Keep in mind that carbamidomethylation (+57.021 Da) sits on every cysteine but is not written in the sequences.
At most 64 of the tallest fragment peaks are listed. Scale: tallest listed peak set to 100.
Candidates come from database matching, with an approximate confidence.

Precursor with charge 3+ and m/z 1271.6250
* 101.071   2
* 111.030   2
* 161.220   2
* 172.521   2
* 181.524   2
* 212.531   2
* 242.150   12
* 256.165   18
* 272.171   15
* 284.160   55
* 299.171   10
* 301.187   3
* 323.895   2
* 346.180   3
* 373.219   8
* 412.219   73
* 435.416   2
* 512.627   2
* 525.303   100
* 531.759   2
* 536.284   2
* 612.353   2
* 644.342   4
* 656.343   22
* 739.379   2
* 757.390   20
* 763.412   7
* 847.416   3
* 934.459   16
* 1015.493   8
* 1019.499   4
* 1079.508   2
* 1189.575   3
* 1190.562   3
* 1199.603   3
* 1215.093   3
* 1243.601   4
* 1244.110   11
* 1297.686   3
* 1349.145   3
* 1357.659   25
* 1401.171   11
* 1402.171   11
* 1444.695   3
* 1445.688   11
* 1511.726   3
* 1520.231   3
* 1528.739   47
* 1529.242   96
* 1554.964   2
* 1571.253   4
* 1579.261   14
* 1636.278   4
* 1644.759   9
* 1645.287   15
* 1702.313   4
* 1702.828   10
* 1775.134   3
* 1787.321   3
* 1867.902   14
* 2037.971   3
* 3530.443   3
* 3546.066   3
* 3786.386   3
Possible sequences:
1. (+42.01)-AGLQLMTPASSPMGPFFGLPWQQEAIHDNIYTPR: 0.99
Modified residues: acetylation on the N-terminus; Molecular formula: C174H258N44O49S2; Error: +1.1 ppm; Backbone bonds with an ion: 18 of 33; Source protein: Endoribonuclease Dicer (DICER1, Q9UPY3); Residues: 12-45; Observed mass: 3811.853 Da; Residues whose order the peaks leave open: A1-L3, P8-A9, P12-M13, P15-F17, G18-L19, P20-E24, A25-I26, H27-D28, N29-I30, P33-R34
Explained peaks: 101.071 imm(Q); 242.150 int LQ; 256.165 a(3); 272.171 y(2); 284.160 b(3); 299.171 int GLQ; 346.180 int LMT; 373.219 y(3); 412.219 b(4); 525.303 b(5); 536.284 y(4); 656.343 b(6); 739.379 b(7)-H2O; 757.390 b(7); 763.412 y(6); 934.459 y(15)^2; 1015.493 y(8); 1019.499 y(17)^2; 1199.603 y(10); 1215.093 y(20)^2; 1243.601 y(21)^2; 1244.110 y(21)^2 M+1; 1349.145 y(23)-NH3^2; 1357.659 y(23)^2; 1401.171 y(24)^2; 1444.695 y(25)^2; 1520.231 y(27)-NH3^2; 1528.739 y(27)^2; 1529.242 y(27)^2 M+1; 1579.261 y(28)^2; 1636.278 y(29)-NH3^2; 1867.902 y(15)

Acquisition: Organism of origin: Homo sapiens. The sample: material: cells; strain: 143B.TK- and its rho0 derivative (mixed); method: SILAC labelling, Q Exactive; silac mix: rho0 cells versus parental 143B.TK- cells. Peptides were fragmented with HCD.